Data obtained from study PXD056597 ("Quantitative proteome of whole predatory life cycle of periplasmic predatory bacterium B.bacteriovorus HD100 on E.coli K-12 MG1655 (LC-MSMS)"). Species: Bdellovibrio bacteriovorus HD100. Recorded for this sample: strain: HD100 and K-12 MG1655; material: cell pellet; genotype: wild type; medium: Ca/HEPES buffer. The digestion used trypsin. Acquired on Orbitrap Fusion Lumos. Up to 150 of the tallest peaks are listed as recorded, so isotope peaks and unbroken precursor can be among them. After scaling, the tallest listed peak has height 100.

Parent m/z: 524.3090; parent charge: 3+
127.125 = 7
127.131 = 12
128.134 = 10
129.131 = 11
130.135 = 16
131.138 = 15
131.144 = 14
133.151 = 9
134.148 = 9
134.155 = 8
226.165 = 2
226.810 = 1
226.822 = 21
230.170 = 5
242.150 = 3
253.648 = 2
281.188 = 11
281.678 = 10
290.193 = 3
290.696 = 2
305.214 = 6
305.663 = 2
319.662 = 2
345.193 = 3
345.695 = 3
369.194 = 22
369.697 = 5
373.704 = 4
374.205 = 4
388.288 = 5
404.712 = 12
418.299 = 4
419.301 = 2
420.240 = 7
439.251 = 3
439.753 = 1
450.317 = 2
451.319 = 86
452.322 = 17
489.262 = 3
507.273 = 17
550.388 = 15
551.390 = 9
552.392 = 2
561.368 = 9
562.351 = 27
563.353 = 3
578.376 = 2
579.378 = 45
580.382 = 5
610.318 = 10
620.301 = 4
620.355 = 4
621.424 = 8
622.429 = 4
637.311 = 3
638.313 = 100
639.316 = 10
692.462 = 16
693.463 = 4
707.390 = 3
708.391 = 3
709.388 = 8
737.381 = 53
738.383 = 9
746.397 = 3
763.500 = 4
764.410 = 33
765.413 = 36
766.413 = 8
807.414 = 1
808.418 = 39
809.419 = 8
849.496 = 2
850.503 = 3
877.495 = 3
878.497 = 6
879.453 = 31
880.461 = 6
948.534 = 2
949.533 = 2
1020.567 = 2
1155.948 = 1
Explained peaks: 451.319 (y1 +K(+304.21)), 226.165 (y1++), 579.378 (y2 +Q), 290.193 (y2++), 692.462 (y3 +L), 763.500 (y4 +A), 420.240 (b1 +(+304.21)-D), 507.273 (b2 +S), 638.313 (b3 +M), 737.381 (b4 +V), 808.418 (b5 +A), 879.453 (b6 +A), 561.368 (y2-H2O), 562.351 (y2-NH3), 281.678 (y2-NH3++), 489.262 (b2-H2O), 620.301 (b3-H2O), 610.318 (a3), 709.388 (a4), 242.150 (internal-LQ), 305.214 (tag ion), 127.125 (reporter ion), 127.131 (reporter ion), 128.134 (reporter ion), 129.131 (reporter ion), 130.135 (reporter ion), 131.138 (reporter ion), 131.144 (reporter ion), 133.151 (reporter ion), 134.148 (reporter ion), 134.155 (reporter ion), 290.696 (y2++ 13C), 452.322 (y1 13C), 563.353 (y2-NH3 13C), 580.382 (y2 13C), 639.316 (b3 13C), 693.463 (y3 13C), 738.383 (b4 13C), 809.419 (b5 13C), 880.461 (b6 13C)
Call: (+304.21)-DSMVAALQK(+304.21) [near certain, 99%]
Molecular formula: C56[13C]14H121N13[15N]4O20S
Matched intensity: 71%
Organism: Bdellovibrio bacteriovorus
Neutral mass: 1569.905 Da
Order taken from the database: none